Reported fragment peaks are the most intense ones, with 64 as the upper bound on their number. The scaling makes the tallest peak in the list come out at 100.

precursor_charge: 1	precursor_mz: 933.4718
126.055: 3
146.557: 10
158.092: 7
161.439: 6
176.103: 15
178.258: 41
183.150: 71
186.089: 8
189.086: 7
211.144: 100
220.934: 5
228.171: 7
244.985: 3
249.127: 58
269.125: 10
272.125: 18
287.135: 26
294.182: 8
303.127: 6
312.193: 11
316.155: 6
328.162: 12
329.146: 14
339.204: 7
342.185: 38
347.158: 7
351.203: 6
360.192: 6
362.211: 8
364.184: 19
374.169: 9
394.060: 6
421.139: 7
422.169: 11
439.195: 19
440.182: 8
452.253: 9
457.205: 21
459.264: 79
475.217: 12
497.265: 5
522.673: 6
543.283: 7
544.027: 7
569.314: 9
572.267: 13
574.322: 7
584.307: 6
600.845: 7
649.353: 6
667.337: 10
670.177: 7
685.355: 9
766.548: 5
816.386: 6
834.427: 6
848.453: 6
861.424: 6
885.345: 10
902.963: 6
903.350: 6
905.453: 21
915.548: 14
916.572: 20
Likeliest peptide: TSTGQPIMV (confidence 99%)
Mods: none
Theoretical neutral mass: 932.4637 Da
Precursor error: +0.9 ppm
Bonds covered: 6 of 8
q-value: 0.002
Protein's organism: Homo sapiens
Observed mass: 932.465 Da
Residues the ladder does not order: T1-S2, T3-G4
Fragment matches:
126.055: 3 [unknown]
146.557: 10 [unknown]
158.092: 7 [unknown]
161.439: 6 [unknown]
176.103: 15 [unknown]
178.258: 41 [unknown]
183.150: 71 [unknown]
186.089: 8 [unknown]
189.086: 7 [b2]
211.144: 100 [unknown]
220.934: 5 [unknown]
228.171: 7 [unknown]
244.985: 3 [unknown]
249.127: 58 [y2]
269.125: 10 [internal TGQ-H2O]
272.125: 18 [unknown]
287.135: 26 [internal TGQ]
294.182: 8 [unknown]
303.127: 6 [unknown]
312.193: 11 [unknown]
316.155: 6 [unknown]
328.162: 12 [unknown]
329.146: 14 [b4-H2O]
339.204: 7 [internal QPI]
342.185: 38 [internal PIM]
347.158: 7 [b4]
351.203: 6 [unknown]
360.192: 6 [unknown]
362.211: 8 [y3]
364.184: 19 [unknown]
374.169: 9 [internal STGQ]
394.060: 6 [unknown]
421.139: 7 [unknown]
422.169: 11 [unknown]
439.195: 19 [unknown]
440.182: 8 [unknown]
452.253: 9 [unknown]
457.205: 21 [b5-H2O]
459.264: 79 [y4]
475.217: 12 [b5]
497.265: 5 [unknown]
522.673: 6 [unknown]
543.283: 7 [unknown]
544.027: 7 [unknown]
569.314: 9 [unknown]
572.267: 13 [b6]
574.322: 7 [unknown]
584.307: 6 [unknown]
600.845: 7 [unknown]
649.353: 6 [unknown]
667.337: 10 [b7-H2O]
670.177: 7 [unknown]
685.355: 9 [b7]
766.548: 5 [unknown]
816.386: 6 [b8]
834.427: 6 [unknown]
848.453: 6 [unknown]
861.424: 6 [unknown]
885.345: 10 [unknown]
902.963: 6 [unknown]
903.350: 6 [unknown]
905.453: 21 [unknown]
915.548: 14 [unknown]
916.572: 20 [unknown]

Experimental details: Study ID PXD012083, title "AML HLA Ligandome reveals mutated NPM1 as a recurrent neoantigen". Organism of origin: Homo sapiens. Conditions of this sample: clinical group: acute myeloid leukemia; extract: HLA-bound peptides (immunoprecipitation). No protease was used to prepare these peptides. Spectra were acquired by HCD fragmentation.